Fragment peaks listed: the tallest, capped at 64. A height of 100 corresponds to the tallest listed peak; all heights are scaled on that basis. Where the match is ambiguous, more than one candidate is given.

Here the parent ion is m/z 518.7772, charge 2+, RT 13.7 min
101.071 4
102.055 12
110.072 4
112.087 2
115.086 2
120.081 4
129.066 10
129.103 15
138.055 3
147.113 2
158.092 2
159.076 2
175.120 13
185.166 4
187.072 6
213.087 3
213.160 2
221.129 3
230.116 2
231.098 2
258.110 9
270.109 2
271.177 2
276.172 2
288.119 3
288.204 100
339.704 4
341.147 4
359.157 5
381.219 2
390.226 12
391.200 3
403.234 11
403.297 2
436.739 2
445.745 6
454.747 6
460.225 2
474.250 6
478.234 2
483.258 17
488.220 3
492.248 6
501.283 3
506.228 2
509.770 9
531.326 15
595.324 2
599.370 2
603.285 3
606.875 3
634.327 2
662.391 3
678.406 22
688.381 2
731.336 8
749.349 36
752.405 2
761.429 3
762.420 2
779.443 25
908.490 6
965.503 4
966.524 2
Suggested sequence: AAESFKDIR
Estimated confidence: very strong
Modifications: none; Precursor mass error: +4.8 ppm; Explained intensity: 65%; Cleavages seen: 6 of 8; Precursor neutral mass: 1035.540 Da; Order taken from the database: A2-S4
Annotated peaks: 102.055 = immonium E | 112.087 = immonium R-NH3 | 115.086 = a2 | 120.081 = immonium F | 158.092 = y1-NH3 | 175.120 = y1 | 270.109 = internal AES-H2O | 271.177 = y2-NH3 | 276.172 = internal FK | 288.119 = internal AES | 288.204 = y2 | 339.704 = y5(2+) | 341.147 = b4-H2O | 359.157 = b4 | 391.200 = internal FKD | 403.234 = y3 | 474.250 = y8-H2O(2+) | 478.234 = a5 | 483.258 = y8(2+) | 488.220 = b5-H2O | 492.248 = internal ESFK | 506.228 = b5 | 509.770 = precursor-H2O(2+) | 531.326 = y4 | 634.327 = b6 | 678.406 = y5 | 731.336 = b7-H2O | 749.349 = b7 | 965.503 = y8

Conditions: The sample originates from Desulfofundulus sp. TPOSR. Sample conditions: strain: TPOSR (DSM 110707); genome: GCF_011393055.1; material: cells; treatment: lactate (20 mM) as electron donor; time: mid-exponential phase. Proteolytic enzyme: trypsin. Fragmentation by HCD; spectra measured on Orbitrap Exploris 480.